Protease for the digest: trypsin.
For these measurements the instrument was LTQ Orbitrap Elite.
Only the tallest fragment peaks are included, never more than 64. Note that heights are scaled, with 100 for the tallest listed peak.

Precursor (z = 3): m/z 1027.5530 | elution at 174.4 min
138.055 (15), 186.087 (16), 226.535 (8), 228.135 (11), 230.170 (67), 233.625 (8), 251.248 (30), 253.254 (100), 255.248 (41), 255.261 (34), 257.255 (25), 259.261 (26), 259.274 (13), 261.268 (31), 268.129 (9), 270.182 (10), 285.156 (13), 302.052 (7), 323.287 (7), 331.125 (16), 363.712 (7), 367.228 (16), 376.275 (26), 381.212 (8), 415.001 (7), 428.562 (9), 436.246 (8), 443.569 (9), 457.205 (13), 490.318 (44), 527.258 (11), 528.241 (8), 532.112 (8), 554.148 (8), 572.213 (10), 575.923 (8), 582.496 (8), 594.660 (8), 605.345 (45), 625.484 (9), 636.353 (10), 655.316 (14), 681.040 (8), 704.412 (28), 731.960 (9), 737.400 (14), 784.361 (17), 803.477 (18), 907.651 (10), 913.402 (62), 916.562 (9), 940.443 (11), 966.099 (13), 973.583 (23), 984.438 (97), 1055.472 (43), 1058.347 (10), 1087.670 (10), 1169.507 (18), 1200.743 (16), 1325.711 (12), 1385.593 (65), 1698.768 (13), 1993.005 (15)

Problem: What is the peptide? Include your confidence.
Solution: (tmt)-HC(cam)QEEAAGGTDLVQGVLLGLVVDNK(tmt)
Confidence in the match: secure, 99%
Close rivals: -

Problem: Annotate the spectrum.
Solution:
mz,ion
186.09,internal QG
228.14,internal VQ
230.17,intact tag
270.18,internal GVL
285.16,internal VQG
331.13,internal GGTD
367.23,b1
376.28,y1
457.21,b5^2
490.32,y2
527.26,b2
528.24,b7^2
605.35,y3
655.32,b3
704.41,y4
784.36,b4
803.48,y5
913.40,b5
916.56,y6
973.58,y7
984.44,b6
1055.47,b7
1385.59,b11

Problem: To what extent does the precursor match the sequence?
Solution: The expected m/z is 1027.5532, making the error -0.2 ppm.

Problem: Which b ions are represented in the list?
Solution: b1, b2, b3, b4, b5, b6, b7 and b11.

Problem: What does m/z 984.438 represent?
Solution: The signal at m/z 984.438 corresponds to b6, namely the first 6 residues (HCQEEA), charge 1+.

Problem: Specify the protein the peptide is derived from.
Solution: Eukaryotic translation initiation factor 3 subunit H (MGAL_10B032148, A0A8B6CXE3), residues 27 to 51; it is shared, with other genes numbering 1.